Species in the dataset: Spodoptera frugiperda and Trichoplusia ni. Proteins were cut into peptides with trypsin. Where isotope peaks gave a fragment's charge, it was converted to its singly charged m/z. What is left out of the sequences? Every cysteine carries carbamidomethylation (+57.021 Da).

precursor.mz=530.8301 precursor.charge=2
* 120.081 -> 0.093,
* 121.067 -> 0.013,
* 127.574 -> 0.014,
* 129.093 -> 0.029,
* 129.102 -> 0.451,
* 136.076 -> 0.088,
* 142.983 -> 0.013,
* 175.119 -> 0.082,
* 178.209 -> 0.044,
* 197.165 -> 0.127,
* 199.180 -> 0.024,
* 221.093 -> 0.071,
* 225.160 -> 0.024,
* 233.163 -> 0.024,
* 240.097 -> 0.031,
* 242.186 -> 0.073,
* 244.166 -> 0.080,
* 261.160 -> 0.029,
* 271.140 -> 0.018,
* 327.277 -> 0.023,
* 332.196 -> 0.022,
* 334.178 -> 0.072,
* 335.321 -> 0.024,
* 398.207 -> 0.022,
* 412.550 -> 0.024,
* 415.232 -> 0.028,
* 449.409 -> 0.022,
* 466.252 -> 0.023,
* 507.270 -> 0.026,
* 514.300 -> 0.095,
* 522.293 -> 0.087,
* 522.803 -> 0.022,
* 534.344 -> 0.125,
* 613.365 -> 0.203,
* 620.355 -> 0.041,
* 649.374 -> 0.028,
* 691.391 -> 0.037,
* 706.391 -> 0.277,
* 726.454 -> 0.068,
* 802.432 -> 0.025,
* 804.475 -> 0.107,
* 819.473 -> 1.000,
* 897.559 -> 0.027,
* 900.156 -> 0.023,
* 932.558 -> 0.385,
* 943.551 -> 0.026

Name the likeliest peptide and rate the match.
KIIGDVFIR (confidence 99%)

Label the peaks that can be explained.
  120.081 immonium F
  175.119 y1
  225.160 b2-17
  242.186 b2
  261.160 internal FI
  327.277 a3
  534.344 y4
  649.374 y5
  706.391 y6
  819.473 y7
  932.558 y8

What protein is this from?
GMP synthase (glutamine-hydrolyzing) (LOC118271647, A0A9R0D7N3, Spodoptera frugiperda), residues 352 to 360; the same sequence is also encoded elsewhere (other genes: 2).

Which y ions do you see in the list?
y1, y4, y5, y6, y7 and y8.

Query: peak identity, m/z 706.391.
That peak, m/z 706.391, is y6: the last 6 residues (GDVFIR), charge 1+.

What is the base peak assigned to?
m/z 819.473 corresponds to y7, i.e. the last 7 residues (IGDVFIR), charge 1+.